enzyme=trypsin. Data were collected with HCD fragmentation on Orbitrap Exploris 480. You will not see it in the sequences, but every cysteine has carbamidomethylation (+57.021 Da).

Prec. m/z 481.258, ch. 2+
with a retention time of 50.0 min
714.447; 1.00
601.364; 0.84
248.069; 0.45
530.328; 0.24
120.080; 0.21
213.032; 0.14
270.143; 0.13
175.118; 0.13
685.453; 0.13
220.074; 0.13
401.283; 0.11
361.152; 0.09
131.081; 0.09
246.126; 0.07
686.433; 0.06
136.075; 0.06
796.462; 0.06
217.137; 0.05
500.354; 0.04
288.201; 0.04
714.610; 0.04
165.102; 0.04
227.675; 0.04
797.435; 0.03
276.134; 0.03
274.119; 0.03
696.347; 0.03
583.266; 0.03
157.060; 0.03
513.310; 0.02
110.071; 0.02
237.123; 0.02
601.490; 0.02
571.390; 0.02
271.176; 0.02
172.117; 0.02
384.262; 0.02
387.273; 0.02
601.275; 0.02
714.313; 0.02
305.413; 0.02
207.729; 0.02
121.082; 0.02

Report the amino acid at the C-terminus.
Arginine [R].

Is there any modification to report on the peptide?
Nope.

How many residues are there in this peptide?
A total of 8 residues.

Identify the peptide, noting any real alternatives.
SCLAELLR, probability 0.99

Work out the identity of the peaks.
{"714.447": "y6", "601.364": "y5", "248.069": "b2", "530.328": "y4", "175.118": "y1", "220.074": "a2", "401.283": "y3", "361.152": "b3", "246.126": "internal-CL-CO", "288.201": "y2", "274.119": "internal-CL", "271.176": "y2-NH3", "384.262": "y3-NH3"}

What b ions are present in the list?
b2 and b3.